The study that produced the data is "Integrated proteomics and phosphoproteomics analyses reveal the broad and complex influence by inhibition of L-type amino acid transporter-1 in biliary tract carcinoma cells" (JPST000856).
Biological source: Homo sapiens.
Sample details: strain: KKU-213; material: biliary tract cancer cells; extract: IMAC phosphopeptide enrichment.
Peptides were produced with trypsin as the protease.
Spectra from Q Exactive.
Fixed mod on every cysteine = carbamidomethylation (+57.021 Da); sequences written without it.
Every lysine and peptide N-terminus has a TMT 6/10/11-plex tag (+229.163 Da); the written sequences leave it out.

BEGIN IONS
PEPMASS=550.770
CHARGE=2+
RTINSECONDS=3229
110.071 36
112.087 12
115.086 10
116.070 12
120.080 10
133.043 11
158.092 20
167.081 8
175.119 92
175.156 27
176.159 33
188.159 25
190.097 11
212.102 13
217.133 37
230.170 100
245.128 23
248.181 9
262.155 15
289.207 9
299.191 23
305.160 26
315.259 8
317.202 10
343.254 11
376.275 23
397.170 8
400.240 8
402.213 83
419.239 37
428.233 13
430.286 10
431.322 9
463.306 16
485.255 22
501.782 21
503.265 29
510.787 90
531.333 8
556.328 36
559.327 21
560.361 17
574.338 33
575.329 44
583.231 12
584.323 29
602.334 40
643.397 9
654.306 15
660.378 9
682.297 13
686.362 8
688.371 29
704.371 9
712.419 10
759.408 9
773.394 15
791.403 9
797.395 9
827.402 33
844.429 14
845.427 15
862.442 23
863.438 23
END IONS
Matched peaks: 175.119 (y(1) +R); 419.239 (y(3) +PF); 575.329 (y(5) +GV); 704.371 (y(6) +E); 397.170 (b(1) +S(+79.97)); 583.231 (b(3) +EG); 682.297 (b(4) +V); 158.092 (y(1)-17); 305.160 (y(2)-17); 402.213 (y(3)-17); 686.362 (y(6)-18); 428.233 (b(2)-98); 485.255 (b(3)-98); 584.323 (b(4)-98); 654.306 (a(4)); 501.782 (prec-98^2+); 112.087 (immonium R-17); 120.080 (immonium F); 230.170 (tag ion)
Interpretation: S(+79.97)EGVPFR, very high, 99%
Mods: phosphorylation on S1 | Calculated monoisotopic mass: 1099.5266 Da | Matched intensity: 40% | Cleavages seen: 5 of 6 | Protein's organism: Homo sapiens | Measured neutral mass: 1099.525 Da